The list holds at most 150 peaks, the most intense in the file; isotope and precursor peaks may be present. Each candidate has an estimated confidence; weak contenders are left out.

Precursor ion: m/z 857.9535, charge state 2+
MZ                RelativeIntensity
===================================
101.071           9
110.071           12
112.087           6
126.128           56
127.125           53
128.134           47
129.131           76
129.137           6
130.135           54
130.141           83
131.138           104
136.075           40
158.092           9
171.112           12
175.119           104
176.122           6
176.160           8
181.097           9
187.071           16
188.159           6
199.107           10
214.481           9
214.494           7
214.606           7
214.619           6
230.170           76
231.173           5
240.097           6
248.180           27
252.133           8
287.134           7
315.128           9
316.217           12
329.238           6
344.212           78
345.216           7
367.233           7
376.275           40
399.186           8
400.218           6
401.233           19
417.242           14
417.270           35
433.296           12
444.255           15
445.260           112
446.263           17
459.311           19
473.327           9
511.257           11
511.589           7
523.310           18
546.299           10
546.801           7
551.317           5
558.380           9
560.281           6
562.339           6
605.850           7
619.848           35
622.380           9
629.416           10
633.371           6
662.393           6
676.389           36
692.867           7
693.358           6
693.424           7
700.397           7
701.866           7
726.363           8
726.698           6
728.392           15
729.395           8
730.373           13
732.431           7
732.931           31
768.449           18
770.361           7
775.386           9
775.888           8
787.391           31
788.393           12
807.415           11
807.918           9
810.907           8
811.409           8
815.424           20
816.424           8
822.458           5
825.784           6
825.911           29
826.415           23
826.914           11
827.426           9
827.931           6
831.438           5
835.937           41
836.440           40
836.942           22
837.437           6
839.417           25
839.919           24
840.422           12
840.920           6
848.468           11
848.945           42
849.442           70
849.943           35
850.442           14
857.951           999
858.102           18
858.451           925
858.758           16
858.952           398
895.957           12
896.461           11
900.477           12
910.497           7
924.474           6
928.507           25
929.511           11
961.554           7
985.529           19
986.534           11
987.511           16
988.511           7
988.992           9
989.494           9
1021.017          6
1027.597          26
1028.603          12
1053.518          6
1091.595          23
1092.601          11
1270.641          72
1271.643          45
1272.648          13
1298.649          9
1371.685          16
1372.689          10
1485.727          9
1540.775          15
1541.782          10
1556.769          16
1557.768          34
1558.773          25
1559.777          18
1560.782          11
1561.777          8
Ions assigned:
y1 +R: 175.119
y3 +LE: 417.242
y6 +PSE: 730.373
y7 +G: 787.391
y8 +L: 900.477
y9 +S: 987.511
y11 +PW: 1270.641
y12 +T: 1371.685
b1 +(+229.16)-N: 344.212
b2 +T: 445.260
b4 +PW: 728.392
b5 +S: 815.424
b6 +L: 928.507
b7 +G: 985.529
b10 +PSE: 1298.649
b12 +LE: 1540.775
y1-NH3: 158.092
y2-NH3: 287.134
y3-NH3: 400.218
y7-NH3: 770.361
b6-H2O: 910.497
a1: 316.217
a2: 417.270
a4: 700.397
prec-H2O++: 848.945
prec-NH3++: 849.442
prec++: 857.951
int(LG): 171.112
int(TP-H2O): 181.097
int(TP): 199.107
Imm-R-NH3: 112.087
cleaved tag: 230.170
reporter: 126.128
reporter: 127.125
reporter: 128.134
reporter: 129.131
reporter: 129.137
reporter: 130.135
reporter: 130.141
reporter: 131.138
y1 isotope: 176.122
cleaved tag isotope: 231.173
b1 isotope: 345.216
b2 isotope: 446.263
b4 isotope: 729.395
y7 isotope: 788.393
b5 isotope: 816.424
prec-NH3++ isotope: 849.943
prec-NH3++ 2nd isotope: 850.442
prec++ isotope: 858.451
prec++ 2nd isotope: 858.952
b6 isotope: 929.511
b7 isotope: 986.534
y9 isotope: 988.511
y11 isotope: 1271.643
y11 2nd isotope: 1272.648
y12 isotope: 1372.689
b12 isotope: 1541.782
Potential peptides:
  (+229.16)-NTPWSLGPSELER | 99%
Elemental formula: C73[13C]4H120N19[15N]O24
Calculated monoisotopic mass: 1713.8889 Da
Matched intensity: 76%
Bonds covered: 8 of 12
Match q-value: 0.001
Protein match: Chemotaxis protein (DQK91_13875, A0A6P1ZE19)
Residues: 763-775
Protein's organism: Oceanidesulfovibrio marinus
Observed mass: 1713.892 Da

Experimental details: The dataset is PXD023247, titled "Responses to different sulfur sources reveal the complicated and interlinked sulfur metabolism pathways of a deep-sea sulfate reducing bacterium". The biological source of the sample is Oceanidesulfovibrio marinus. Experimental condition: run type: fraction series; strain: CS1; material: cells. Digested with trypsin. Setup: Q Exactive Plus, HCD.